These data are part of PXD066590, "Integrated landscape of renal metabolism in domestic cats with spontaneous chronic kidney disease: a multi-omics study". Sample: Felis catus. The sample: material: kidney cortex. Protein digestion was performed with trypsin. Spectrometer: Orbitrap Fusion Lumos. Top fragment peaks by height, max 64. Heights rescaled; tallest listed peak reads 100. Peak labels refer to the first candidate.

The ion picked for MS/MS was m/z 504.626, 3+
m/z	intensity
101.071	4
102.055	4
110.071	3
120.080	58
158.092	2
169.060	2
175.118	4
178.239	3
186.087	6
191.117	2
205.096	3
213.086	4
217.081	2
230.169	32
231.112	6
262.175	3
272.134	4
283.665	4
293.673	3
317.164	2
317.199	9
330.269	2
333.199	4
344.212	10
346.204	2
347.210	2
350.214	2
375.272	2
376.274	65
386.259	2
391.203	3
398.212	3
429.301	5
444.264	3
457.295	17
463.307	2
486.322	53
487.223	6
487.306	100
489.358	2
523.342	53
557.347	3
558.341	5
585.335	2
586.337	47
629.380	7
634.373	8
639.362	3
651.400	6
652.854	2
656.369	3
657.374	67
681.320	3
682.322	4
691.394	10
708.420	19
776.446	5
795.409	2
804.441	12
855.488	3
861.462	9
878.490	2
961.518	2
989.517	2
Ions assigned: y1 = 376.274 | y2 = 523.342 | y2^2 = 262.175 | y3 = 651.400 | y4 = 708.420 | y5 = 855.488 | b1 = 344.212 | b2 = 457.295 | b3 = 586.337 | b4 = 657.374 | b5 = 804.441 | b6 = 861.462 | b7 = 989.517 | y3-17 = 634.373 | y4-17 = 691.394 | y4-17^2 = 346.204 | b4-18 = 639.362 | a2 = 429.301 | a3 = 558.341 | a4 = 629.380 | a5 = 776.446 | GQ-28 internal = 158.092 | GQ internal = 186.087 | FG internal = 205.096 | imm Q = 101.071 | imm E = 102.055 | imm F = 120.080 | intact tag = 230.169
Call: [TMT6plex]-NIEAFGQFK[TMT6plex] (confident)
Mods: a TMT 6/10/11-plex tag on the N-terminus and a TMT 6/10/11-plex tag on K9; Intensity explained: 64%; Backbone bonds with an ion: 8 of 8; Organism: Felis catus; Observed mass: 1510.856 Da